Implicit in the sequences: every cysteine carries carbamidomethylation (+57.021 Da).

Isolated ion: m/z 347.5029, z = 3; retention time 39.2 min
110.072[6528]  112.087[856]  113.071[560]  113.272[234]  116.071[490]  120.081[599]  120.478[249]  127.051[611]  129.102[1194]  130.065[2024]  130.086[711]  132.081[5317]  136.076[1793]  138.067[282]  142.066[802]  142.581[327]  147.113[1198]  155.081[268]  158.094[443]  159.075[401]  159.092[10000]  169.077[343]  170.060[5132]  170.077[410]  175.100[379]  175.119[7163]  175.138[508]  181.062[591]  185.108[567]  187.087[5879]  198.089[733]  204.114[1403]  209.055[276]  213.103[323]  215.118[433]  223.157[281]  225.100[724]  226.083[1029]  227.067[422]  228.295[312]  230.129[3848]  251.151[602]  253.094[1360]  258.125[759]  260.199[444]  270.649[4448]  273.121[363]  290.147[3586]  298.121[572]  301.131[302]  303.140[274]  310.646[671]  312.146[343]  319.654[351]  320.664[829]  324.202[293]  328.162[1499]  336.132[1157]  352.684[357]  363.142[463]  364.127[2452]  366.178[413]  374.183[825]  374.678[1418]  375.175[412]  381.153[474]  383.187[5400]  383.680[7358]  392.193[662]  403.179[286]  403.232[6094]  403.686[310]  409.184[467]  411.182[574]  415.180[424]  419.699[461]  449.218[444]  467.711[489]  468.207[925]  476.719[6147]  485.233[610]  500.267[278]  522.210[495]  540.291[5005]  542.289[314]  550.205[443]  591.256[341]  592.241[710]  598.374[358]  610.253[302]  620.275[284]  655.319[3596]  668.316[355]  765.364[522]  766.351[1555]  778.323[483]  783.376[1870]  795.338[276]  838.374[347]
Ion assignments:
175.119  y_1
290.147  y_2
403.232  y_3
540.291  y_4
270.649  y_4^2
655.319  y_5
328.162  y_5^2
783.376  y_6
392.193  y_6^2
485.233  y_7^2
258.125  b_2
158.094  y_1-NH3
273.121  y_2-NH3
765.364  y_6-H2O
766.351  y_6-NH3
383.187  y_6-H2O^2
383.680  y_6-NH3^2
476.719  y_7-NH3^2
230.129  a_2
223.157  int HL-CO
225.100  int DH-CO
251.151  int HL
253.094  int DH
366.178  int DHL
381.153  int QDH
110.072  immonium H
112.087  immonium R-NH3
159.092  immonium W
Sequence: AWQDHLDR (high)
Modified residues: none
Chemical formula: C45H65N15O14
Mass error: +3.2 ppm
Bond coverage: 7 of 7
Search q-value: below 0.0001
Protein: Myofilin variant A (778476, A0A8R2C704)
Measured neutral mass: 1039.487 Da

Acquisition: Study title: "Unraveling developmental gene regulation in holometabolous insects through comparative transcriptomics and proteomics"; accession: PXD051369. Species sampled: Bombyx mori. Conditions of this sample: material: whole animal; time: pupa, day 3 post-pupation; stage: pupa. Digestion protease: trypsin. The peptide ions were fragmented by HCD; the mass spectrometer was Orbitrap Exploris 480.